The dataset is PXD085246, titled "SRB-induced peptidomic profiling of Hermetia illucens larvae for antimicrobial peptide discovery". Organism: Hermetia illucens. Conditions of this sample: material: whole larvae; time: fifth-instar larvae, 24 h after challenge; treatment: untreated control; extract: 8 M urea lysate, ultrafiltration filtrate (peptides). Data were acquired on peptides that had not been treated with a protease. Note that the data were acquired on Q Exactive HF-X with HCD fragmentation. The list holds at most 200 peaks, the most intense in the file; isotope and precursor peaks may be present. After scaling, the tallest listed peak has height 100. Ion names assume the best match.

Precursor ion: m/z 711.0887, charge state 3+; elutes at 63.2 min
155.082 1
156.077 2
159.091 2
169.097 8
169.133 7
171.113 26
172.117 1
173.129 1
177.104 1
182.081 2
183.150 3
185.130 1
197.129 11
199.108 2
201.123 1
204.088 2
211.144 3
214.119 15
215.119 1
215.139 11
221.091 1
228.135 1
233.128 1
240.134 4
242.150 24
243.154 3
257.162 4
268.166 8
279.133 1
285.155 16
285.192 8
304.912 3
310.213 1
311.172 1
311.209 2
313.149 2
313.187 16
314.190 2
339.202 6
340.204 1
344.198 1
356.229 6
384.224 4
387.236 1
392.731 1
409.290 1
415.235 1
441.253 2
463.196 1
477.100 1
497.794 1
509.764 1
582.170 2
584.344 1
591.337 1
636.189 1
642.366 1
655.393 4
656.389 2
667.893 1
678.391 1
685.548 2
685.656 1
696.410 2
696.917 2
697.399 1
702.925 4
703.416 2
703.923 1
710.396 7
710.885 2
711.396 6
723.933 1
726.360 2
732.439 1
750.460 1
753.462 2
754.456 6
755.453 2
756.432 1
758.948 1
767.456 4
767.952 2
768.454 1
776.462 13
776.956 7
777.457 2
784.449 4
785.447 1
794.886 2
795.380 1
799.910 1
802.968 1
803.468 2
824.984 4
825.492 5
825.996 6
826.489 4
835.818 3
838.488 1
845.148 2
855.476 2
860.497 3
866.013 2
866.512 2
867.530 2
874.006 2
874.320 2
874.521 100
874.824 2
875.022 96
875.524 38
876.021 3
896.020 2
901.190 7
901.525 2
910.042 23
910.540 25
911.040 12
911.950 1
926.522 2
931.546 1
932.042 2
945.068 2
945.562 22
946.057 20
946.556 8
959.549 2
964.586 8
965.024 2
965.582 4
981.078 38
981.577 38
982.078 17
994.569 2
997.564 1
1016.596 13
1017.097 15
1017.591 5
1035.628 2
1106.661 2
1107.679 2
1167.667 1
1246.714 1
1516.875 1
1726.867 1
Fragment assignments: 169.097 is int. AP; 171.113 is b2; 172.117 is b2 iso1; 183.150 is int. PI-CO; 197.129 is y2-H2O; 211.144 is int. PI; 214.119 is int. AAA; 215.119 is int. AAA iso1; 215.139 is y2; 240.134 is int. AAP; 242.150 is b3; 243.154 is b3 iso1; 257.162 is y5++; 268.166 is y3-H2O; 285.155 is int. AAAA; 285.192 is a4; 310.213 is int. PIV; 311.172 is int. AAAP; 313.187 is b4; 314.190 is b4 iso1; 339.202 is y4-H2O; 340.204 is y4-H2O iso1; 344.198 is int. PVF; 356.229 is a5; 384.224 is b5; 415.235 is int. APVF; 584.344 is y6; 655.393 is y7; 702.925 is y15++; 754.456 is y8; 755.453 is y8 iso1; 776.462 is y16++; 825.996 is y17++; 866.013 is y18-NH3++; 866.512 is y18-NH3++ iso1; 867.530 is y9; 874.521 is y18++; 875.022 is y18++ iso1; 875.524 is y18++ iso2; 876.021 is y18++ iso3; 910.042 is y19++; 910.540 is y19++ iso1; 911.040 is y19++ iso2; 945.562 is y20++; 946.057 is y20++ iso1; 946.556 is y20++ iso2; 964.586 is y10; 965.582 is y10 iso1; 981.078 is y21++; 981.577 is y21++ iso1; 982.078 is y21++ iso2; 1016.596 is y22++; 1017.097 is y22++ iso1; 1017.591 is y22++ iso2; 1035.628 is y11; 1106.661 is y12; 1167.667 is b13; 1246.714 is b14-H2O
ID: VAAAAPVFAARAAPIVAARAAPV (secure, 99%)
Formula: C98H163N29O24
Bond coverage: 17 of 22
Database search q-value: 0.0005
Source protein: Larval cuticle protein A2B (HERILL_LOCUS6310, A0A7R8YT67)
Organism: Hermetia illucens
Measured neutral mass: 2130.244 Da